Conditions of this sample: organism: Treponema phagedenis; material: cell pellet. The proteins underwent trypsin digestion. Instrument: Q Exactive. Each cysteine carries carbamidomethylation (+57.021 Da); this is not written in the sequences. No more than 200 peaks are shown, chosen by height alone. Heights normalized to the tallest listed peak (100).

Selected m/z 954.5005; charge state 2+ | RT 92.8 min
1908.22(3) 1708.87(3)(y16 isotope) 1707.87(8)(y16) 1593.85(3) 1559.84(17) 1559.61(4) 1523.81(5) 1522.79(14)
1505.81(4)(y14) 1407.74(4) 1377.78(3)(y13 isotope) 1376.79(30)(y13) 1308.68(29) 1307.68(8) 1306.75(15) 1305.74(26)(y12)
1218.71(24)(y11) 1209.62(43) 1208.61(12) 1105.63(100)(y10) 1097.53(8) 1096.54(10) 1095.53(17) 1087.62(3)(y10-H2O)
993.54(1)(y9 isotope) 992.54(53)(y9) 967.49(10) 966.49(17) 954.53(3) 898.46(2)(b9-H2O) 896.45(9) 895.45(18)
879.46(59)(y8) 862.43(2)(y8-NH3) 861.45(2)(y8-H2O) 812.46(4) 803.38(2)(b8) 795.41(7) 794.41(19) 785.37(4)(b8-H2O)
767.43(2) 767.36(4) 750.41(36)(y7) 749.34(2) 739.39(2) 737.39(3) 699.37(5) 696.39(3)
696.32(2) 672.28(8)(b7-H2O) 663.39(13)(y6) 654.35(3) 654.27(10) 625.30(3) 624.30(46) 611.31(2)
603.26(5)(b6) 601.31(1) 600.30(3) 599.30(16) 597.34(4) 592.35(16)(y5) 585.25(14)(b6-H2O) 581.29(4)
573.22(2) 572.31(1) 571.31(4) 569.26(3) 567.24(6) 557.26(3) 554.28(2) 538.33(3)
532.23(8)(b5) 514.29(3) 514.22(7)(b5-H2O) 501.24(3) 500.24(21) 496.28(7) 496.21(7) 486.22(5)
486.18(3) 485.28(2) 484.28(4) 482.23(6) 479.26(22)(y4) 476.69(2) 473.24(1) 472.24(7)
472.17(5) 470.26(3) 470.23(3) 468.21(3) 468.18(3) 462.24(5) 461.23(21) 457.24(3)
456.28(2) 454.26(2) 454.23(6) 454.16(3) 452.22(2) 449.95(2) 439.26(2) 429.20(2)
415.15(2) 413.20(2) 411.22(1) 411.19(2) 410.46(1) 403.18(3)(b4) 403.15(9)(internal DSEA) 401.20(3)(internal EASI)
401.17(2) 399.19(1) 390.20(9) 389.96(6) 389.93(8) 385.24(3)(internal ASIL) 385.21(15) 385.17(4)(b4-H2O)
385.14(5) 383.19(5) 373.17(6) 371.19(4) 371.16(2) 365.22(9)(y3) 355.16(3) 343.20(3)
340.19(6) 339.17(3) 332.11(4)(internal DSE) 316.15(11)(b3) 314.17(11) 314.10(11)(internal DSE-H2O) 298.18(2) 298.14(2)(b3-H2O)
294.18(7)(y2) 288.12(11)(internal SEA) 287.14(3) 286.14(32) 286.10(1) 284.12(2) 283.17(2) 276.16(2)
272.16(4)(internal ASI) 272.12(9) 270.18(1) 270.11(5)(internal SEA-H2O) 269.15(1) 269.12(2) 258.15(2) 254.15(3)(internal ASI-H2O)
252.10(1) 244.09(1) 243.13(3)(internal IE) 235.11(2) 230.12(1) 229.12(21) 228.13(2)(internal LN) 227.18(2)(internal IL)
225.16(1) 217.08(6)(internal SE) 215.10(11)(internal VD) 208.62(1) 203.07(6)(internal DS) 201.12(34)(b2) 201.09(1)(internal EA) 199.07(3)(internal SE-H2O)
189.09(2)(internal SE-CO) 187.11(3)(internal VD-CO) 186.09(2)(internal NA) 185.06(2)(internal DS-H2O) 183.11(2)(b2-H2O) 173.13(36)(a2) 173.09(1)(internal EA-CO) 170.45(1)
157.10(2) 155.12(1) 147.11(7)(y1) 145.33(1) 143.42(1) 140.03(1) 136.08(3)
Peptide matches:
1) TVDSEASILIESALNAFK (99%)
Modified residues: none
Calculated monoisotopic mass: 1906.9888 Da
Precursor mass error: -1.2 ppm
Backbone bonds with an ion: 16 of 17
Residues the ladder does not order: T1-V2